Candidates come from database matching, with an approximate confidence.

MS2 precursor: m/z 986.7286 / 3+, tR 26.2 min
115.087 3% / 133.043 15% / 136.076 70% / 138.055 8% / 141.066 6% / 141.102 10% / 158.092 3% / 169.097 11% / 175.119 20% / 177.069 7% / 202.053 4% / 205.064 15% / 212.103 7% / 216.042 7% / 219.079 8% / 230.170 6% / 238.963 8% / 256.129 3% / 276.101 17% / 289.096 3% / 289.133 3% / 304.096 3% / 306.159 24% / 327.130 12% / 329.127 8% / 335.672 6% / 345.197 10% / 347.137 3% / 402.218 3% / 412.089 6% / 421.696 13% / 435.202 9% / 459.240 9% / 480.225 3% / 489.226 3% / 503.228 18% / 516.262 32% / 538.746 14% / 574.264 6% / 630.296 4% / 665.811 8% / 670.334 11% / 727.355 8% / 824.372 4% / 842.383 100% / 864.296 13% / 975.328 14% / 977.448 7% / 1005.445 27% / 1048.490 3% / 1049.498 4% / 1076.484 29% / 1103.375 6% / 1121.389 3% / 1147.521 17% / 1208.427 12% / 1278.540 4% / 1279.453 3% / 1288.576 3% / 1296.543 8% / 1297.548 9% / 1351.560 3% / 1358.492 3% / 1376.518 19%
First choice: [+229.1629]-DGGGPGGDYAAM[+15.9949]GAC[+57.0215]PASEQGY[+79.9663]EEMR - near certain
Modifications: a TMT 6/10/11-plex tag on the N-terminus, oxidation on M12, carbamidomethylation on C15 and phosphorylation on Y22
Molecular formula: C114[13C]4H178N32[15N]O48PS3
Theoretical neutral mass: 2957.1506 Da
Bond coverage: 17 of 25
Species: Homo sapiens
Precursor neutral mass: 2957.164 Da
Order not fixed by the main ion series: P5-G6, M12-C15, P16-A17, E19-Q20, G21-E23
Labelled peaks: 175.119 -> y(1), 306.159 -> y(2), 435.202 -> y(3), 864.296 -> y(6), 1121.389 -> y(8), 1208.427 -> y(9), 1376.518 -> y(11), 345.197 -> b(1), 402.218 -> b(2), 459.240 -> b(3), 516.262 -> b(4), 670.334 -> b(6), 727.355 -> b(7), 842.383 -> b(8), 1005.445 -> b(9), 1076.484 -> b(10), 1147.521 -> b(11), 158.092 -> y(1)-NH3, 289.133 -> y(2)-NH3, 975.328 -> y(7)-NH3, 824.372 -> b(8)-H2O, 977.448 -> a(9), 1048.490 -> a(10), 141.102 -> int(PA-CO), 169.097 -> int(PA), 177.069 -> int(M[+15.9949]G-CO), 205.064 -> int(M[+15.9949]G), 212.103 -> int(GGP), 219.079 -> int(AM[+15.9949]), 256.129 -> int(PAS), 276.101 -> int(AM[+15.9949]G), 289.096 -> int(GAC[+57.0215]), 327.130 -> int(PGGD), 329.127 -> int(AC[+57.0215]P), 347.137 -> int(AAM[+15.9949]G), 133.043 -> C(cam) immonium, 136.076 -> Y immonium, 216.042 -> Y(ph) immonium, 230.170 -> whole tag

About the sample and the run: The material is from Homo sapiens. The peptides come from proteins digested with trypsin. Tandem mass spectra were obtained on Q Exactive by means of HCD fragmentation.